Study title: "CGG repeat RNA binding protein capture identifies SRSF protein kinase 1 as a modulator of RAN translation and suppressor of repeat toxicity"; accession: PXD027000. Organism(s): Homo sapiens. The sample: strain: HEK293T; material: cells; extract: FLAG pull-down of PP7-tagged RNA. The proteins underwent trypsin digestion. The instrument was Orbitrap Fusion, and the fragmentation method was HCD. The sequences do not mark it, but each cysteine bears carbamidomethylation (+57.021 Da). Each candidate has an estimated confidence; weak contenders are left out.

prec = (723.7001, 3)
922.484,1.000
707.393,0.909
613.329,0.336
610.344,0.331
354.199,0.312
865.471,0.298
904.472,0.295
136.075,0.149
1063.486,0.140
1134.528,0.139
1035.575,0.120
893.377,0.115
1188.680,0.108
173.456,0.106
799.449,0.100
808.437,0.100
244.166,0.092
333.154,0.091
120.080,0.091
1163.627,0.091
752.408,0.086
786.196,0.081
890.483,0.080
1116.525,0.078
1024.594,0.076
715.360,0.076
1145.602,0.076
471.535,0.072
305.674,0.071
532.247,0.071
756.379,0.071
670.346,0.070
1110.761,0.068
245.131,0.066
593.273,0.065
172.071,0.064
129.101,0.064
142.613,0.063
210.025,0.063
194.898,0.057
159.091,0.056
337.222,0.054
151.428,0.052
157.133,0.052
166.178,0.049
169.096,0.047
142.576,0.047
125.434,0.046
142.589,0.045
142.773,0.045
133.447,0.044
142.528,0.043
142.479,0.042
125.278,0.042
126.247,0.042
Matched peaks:
mz,ion
610.344,y5
305.674,y5^2
707.393,y6 +P
354.199,y6^2
808.437,y7 +T
865.471,y8 +G
922.484,y9 +G
1035.575,y10 +I
1163.627,y12 +GA
333.154,b3 +FGQ
893.377,b9
1063.486,b11 +IG
1134.528,b12 +A
904.472,y9-H2O
1145.602,y12-H2O
1116.525,b12-H2O
169.096,PA internal
120.080,immonium F
Interpretation: FGQAATMEGIGAIGGTPPAFNR(+6) (90%)
PTMs: a heavy SILAC label on R22
Chemical formula: C89[13C]6H147N27O29S
Precursor error: +0.2 ppm
Cleavages seen: 10 of 21
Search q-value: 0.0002
Source protein: Non-POU domain-containing octamer-binding protein (NONO, Q15233)
Protein positions: 435-456
Organism: Homo sapiens